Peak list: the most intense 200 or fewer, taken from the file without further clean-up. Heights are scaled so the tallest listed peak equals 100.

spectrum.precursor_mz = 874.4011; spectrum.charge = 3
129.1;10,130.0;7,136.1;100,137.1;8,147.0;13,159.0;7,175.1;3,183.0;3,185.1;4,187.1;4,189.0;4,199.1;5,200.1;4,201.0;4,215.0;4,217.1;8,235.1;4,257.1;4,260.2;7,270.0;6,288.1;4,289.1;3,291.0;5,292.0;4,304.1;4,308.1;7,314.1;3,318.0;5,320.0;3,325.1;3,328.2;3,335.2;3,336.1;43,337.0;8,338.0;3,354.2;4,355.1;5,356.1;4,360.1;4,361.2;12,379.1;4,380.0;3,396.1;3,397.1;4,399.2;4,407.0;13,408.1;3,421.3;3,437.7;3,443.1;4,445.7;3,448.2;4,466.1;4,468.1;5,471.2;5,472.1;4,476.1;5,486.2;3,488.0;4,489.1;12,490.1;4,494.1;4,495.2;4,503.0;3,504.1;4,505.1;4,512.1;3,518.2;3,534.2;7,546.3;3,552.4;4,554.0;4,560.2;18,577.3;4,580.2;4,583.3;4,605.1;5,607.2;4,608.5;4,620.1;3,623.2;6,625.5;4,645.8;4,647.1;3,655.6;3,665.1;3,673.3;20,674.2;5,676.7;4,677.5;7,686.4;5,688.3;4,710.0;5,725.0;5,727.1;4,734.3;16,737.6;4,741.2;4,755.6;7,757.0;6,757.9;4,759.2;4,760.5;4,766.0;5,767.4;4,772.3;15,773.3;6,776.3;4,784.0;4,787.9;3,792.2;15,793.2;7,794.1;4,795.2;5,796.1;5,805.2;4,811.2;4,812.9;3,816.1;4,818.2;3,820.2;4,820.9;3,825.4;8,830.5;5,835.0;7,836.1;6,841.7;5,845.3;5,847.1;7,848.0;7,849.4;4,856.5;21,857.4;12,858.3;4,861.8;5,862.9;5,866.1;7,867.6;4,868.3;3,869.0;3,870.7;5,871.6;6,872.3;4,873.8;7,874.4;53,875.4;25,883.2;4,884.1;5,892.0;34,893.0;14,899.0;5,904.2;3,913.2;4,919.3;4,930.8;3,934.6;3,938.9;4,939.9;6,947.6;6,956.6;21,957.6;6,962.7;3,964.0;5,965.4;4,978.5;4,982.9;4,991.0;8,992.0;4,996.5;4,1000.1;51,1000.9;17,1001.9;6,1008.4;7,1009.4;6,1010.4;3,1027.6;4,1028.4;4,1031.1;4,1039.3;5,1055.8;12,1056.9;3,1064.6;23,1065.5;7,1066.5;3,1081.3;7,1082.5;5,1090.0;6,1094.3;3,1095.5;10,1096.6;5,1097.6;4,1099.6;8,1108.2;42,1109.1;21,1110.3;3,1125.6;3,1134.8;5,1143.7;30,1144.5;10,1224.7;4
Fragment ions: 147.0 y1, 361.2 y3, 489.1 y4, 560.2 y5, 673.3 y6, 772.3 y7, 871.6 y8, 1095.5 y10, 734.3 y13^2+, 792.2 y14^2+, 856.5 y15^2+, 892.0 y16^2+, 956.6 y17^2+, 1000.1 y18^2+, 1064.6 y19^2+, 1108.2 y20^2+, 1143.7 y21^2+, 336.1 b3, 407.0 b4, 494.1 b5, 623.2 b6, 1039.3 b10, 129.1 y1-H2O, 1055.8 y19-NH3^2+ or y19-H2O^2+, 136.1 imm Y, 408.1 b4 13C, 490.1 y4 13C, 674.2 y6 13C, 773.3 y7 13C, 1096.6 y10 13C
Sequence: DGYASESEAEDDEQSHVVLAQTLK
Probability: 99%
Mods: none | Molecular formula: C109H169N29O46 | Monoisotopic mass: 2620.1776 Da | Error: +1.5 ppm | Explained intensity: 40% | Bond coverage: 17 of 23 | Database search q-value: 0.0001 | Protein: Protein Peter pan (ppan, Q9VDE5) | Position in protein: 233-256 | Organism: Drosophila melanogaster | Precursor neutral mass: 2620.181 Da | Residues whose order the peaks leave open: D1-Y3, D12-Q14, S15-H16, T22-L23

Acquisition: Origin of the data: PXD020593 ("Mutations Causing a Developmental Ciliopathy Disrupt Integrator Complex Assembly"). The study covers Drosophila melanogaster and Homo sapiens. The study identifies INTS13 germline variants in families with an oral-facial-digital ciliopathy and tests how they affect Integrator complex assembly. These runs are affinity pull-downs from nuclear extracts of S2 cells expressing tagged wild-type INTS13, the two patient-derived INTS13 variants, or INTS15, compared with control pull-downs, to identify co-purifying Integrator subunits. The enzyme used for digestion was trypsin. Acquisition instrument: Orbitrap Fusion. Fragment m/z values are accurate only to about 0.5.